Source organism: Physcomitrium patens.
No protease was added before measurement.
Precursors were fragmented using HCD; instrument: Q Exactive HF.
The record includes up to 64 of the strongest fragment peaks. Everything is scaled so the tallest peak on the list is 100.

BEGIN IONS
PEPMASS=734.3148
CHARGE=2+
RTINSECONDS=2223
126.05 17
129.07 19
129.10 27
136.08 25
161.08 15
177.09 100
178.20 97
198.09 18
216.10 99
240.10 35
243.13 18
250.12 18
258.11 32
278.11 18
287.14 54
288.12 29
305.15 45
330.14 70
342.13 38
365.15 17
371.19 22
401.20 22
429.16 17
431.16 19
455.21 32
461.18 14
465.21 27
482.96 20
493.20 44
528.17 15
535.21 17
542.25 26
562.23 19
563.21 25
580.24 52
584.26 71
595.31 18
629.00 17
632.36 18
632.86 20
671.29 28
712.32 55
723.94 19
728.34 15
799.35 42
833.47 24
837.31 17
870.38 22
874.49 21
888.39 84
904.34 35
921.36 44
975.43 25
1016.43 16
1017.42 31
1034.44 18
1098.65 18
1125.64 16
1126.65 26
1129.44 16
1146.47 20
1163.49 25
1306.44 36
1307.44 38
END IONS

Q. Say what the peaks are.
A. 177.09: y2+; 305.15: y3+; 888.39: y8+; 975.43: y9+; 216.10: b2+; 330.14: b3+; 493.20: b4+; 580.24: b5+; 921.36: b8+; 1034.44: b9+; 1163.49: b10+; 287.14: y3-H2O+; 288.12: y3-NH3+; 870.38: y8-H2O+; 198.09: b2-H2O+; 562.23: b5-H2O+; 563.21: b5-NH3+; 904.34: b8-NH3+; 1016.43: b9-H2O+; 1017.42: b9-NH3+; 1146.47: b10-NH3+; 465.21: a4+; 240.10: int(EQ-H2O); 243.13: int(EL); 250.12: int(NY-CO); 258.11: int(EQ); 278.11: int(NY); 342.13: int(PDE); 365.15: int(NYS); 371.19: int(LEQ); 429.16: int(SPDE); 455.21: int(PDEL); 584.26: int(PDELE); 712.32: int(PDELEQ); 136.08: imm(Y)

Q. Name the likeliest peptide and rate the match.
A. {"TNNYSPDELEQSA": 0.99}